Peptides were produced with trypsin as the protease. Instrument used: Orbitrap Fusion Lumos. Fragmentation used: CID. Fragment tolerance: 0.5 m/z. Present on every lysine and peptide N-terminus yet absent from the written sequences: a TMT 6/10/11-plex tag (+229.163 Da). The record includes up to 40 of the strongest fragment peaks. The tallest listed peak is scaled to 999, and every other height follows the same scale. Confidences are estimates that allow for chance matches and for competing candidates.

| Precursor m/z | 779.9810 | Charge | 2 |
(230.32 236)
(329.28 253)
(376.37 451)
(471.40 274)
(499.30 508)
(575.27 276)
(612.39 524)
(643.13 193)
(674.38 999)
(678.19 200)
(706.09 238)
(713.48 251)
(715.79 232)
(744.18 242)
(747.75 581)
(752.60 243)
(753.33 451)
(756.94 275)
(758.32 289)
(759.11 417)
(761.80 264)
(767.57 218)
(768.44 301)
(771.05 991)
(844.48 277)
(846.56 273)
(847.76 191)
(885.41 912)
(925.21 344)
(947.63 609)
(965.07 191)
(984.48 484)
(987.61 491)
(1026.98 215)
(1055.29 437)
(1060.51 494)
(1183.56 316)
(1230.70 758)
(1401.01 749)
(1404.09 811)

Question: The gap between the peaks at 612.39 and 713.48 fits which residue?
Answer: The step is 101.09; threonine (T) has residue mass 101.05 and matches it.

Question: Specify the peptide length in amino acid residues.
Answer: It contains 11 residues.

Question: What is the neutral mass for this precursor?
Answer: 1557.947 Da, obtained as 2 × (m/z − 1.00728).

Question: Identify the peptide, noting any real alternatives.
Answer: VGLLTGDVAQK
Reliability: 99%

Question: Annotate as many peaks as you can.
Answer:
- 329.28: b1
- 376.37: y1
- 471.40: a3
- 499.30: b3
- 575.27: y3
- 612.39: b4
- 674.38: y4
- 713.48: b5
- 771.05: prec-H2O++
- 846.56: y6
- 885.41: b7
- 947.63: y7
- 984.48: b8
- 1060.51: y8
- 1183.56: b10
- 1230.70: y10

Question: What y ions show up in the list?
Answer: y1, y3, y4, y6, y7, y8 and y10.

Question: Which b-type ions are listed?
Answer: b1, b3, b4, b5, b7, b8 and b10.

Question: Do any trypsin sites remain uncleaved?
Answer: None were missed.

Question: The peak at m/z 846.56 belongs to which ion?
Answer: m/z 846.56 is y6: the last 6 residues (GDVAQK), charge 1+.